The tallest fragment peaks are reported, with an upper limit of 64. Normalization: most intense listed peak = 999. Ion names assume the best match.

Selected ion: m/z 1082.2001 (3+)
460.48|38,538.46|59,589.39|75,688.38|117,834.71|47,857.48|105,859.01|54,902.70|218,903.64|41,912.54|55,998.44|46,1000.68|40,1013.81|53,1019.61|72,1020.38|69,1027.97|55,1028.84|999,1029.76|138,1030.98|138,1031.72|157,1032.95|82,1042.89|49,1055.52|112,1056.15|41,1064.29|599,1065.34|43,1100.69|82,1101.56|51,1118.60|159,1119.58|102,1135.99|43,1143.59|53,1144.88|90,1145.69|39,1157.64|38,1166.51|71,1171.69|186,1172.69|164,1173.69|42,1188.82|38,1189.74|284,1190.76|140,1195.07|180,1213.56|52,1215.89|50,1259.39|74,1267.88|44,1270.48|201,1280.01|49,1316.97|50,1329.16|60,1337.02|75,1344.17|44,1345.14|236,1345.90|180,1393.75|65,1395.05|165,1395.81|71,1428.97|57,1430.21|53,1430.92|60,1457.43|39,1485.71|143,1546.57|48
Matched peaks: y4 460.48, y5 589.39, y6 688.38, y8 902.70, y19 2+ 1028.84, y20 2+ 1064.29, y23 2+ 1195.07, y24 2+ 1259.39, y25 2+ 1316.97, y26 2+ 1345.14, y27 2+ 1395.05, b9 857.48, b12 1118.60, b13 1189.74, b29 2+ 1428.97, b30 2+ 1485.71, b6-H2O 538.46, b12-H2O 1100.69, b13-H2O 1171.69, b26-H2O 2+ 1270.48, y8 M+1 903.64, b12 M+1 1119.58, b13-H2O M+1 1172.69, b13 M+1 1190.76
Plausible peptides:
1. GLNTAVGDEGGFAPNLGSN[Deamidated]EEALQTIVEAIEK (0.35)
2. GLNTAVGDEGGFAPN[Deamidated]LGSNEEALQTIVEAIEK (0.30)
3. GLNTAVGDEGGFAPNLGSNEEALQ[Deamidated]TIVEAIEK (0.25)
The peaks do not settle the modification site.
Precursor neutral mass: 3243.578 Da

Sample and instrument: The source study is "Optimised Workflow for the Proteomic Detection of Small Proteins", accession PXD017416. Derived from Bacillus subtilis subsp. subtilis str. 168. Experimental condition: strain: 168 trp+; material: cells (intracellular proteins); extract: Lys-C digest; method: LTQ Orbitrap Elite, CID. Fragmented using CID. MS2 resolution: low (0.5 m/z tolerance).